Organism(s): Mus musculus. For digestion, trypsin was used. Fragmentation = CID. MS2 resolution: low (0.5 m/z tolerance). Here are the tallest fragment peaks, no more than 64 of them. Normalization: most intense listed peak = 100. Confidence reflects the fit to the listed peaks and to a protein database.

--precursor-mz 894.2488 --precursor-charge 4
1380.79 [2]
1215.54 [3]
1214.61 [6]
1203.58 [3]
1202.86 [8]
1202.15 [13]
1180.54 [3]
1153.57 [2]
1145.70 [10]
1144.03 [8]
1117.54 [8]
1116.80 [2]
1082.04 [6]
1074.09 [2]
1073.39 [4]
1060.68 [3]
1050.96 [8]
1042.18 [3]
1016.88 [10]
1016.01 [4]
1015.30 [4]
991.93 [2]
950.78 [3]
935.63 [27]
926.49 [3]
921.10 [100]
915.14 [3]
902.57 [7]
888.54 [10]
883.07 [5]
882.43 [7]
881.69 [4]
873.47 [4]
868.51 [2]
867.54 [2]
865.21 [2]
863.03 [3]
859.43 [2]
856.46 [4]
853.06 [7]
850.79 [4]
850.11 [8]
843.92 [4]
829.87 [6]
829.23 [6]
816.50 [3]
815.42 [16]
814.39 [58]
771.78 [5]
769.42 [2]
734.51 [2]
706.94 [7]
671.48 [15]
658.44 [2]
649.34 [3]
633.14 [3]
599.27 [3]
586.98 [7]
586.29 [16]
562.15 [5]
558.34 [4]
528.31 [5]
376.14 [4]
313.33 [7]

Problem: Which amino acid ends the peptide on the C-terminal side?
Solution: K, lysine.

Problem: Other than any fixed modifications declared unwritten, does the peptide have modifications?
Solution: Yes. The peptide carries the following: a TMT 6/10/11-plex tag on the N-terminus, a TMT 6/10/11-plex tag on K23 and a TMT 6/10/11-plex tag on K28.

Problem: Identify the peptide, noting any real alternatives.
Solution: [TMT6plex]-AISNNEADAVTLDGGLVYEAGLK[TMT6plex]PNNLK[TMT6plex]
Confidence in the match: 99%

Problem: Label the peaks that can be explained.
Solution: 921.10 -> b23^3+, 814.39 -> y5, 935.63 -> b17^2+, 586.29 -> y3-17 or y6^2+, 815.42 -> y5 M+1, 671.48 -> y8^2+, 1202.15 -> b22^2+, 1145.70 -> b21^2+, 1214.61 -> b10, 376.14 -> y1, 1215.54 -> b10 M+1, 1380.79 -> b23^2+

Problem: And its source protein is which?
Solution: Serotransferrin (TF, Q29443, Bos taurus), residues 69 to 96.

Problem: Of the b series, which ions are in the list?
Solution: b10, b17, b21, b22 and b23.